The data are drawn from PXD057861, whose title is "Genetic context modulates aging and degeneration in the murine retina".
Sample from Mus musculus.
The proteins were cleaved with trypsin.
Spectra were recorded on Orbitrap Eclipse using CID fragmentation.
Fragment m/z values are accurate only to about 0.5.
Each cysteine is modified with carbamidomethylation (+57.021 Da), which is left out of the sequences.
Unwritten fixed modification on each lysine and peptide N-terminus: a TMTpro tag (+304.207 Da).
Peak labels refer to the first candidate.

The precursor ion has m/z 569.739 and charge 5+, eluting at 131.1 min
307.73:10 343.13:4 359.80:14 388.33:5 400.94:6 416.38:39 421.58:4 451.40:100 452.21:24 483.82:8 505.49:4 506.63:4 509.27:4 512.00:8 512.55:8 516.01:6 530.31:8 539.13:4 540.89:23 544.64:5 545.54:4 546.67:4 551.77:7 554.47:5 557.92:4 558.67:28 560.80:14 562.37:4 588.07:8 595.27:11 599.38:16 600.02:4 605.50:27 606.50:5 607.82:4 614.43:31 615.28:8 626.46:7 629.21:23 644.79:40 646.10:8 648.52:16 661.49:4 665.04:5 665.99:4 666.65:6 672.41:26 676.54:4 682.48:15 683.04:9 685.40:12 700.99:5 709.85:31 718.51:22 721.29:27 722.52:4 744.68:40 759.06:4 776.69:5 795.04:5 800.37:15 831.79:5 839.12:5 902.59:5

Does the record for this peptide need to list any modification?
None to report.

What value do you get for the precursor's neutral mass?
Multiplying (m/z − 1.00728) by 5 gives a neutral mass of 2843.659 Da.

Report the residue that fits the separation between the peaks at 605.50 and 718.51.
It works out to 113.01, which fits leucine or isoleucine (L/I) (residue mass 113.08).

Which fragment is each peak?
y1+: 451.40
y2+: 614.43
y2++: 307.73
y3+: 685.40
y4+: 800.37
y8++: 795.04
y11+++: 648.52
y12+++: 672.41
y13+++: 709.85
b3+: 605.50
b4+: 718.51
b5++: 416.38
b6+: 902.59
b9++: 629.21
y1+ isotope: 452.21
b3+ isotope: 606.50
y2+ isotope: 615.28

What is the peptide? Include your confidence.
DNALLAQLIQDKLDAYK, 0.99

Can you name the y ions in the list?
y1, y2, y3, y4, y8, y11, y12 and y13.

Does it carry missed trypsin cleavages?
The number of missed sites is 1: after K12.

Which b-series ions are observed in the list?
b3, b4, b5, b6 and b9.